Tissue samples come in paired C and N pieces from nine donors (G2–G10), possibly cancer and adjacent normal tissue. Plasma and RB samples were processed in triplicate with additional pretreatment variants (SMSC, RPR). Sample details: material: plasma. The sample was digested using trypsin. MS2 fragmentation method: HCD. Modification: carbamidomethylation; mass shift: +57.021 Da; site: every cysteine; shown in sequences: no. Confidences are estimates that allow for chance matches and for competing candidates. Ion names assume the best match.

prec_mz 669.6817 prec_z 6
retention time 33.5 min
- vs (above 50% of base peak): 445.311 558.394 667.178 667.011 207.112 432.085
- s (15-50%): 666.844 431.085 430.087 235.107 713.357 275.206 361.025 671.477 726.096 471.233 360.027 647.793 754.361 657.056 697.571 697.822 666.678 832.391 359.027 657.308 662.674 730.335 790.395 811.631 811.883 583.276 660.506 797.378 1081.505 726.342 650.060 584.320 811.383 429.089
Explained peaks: y2+ +KK (275.21) | y4+ +GL (445.31) | y5+ +L (558.39) | y6+ +L (671.48) | b2+ +SF (235.11) | b4+ +VH (471.23) | b5+ +L (584.32) | b6+ +E (713.36) | b10++ (583.28) | b11++ +E (647.79) | b19+++ (730.34) | a2+ (207.11) | p-H2O^6 (666.68) | p-NH3^6 (666.84) | p-NH3^6 isotope (667.01) | p-NH3^6 2nd isotope (667.18)
Candidates, best first:
1. SFVHLEPMSHELPCGHTQTVQAHYILNGGTLLGLKK	good, 90%
Molecular formula: C179H282N50O51S2; Monoisotopic mass: 4012.0451 Da; Share of listed intensity explained: 55%; Bonds covered: 11 of 35; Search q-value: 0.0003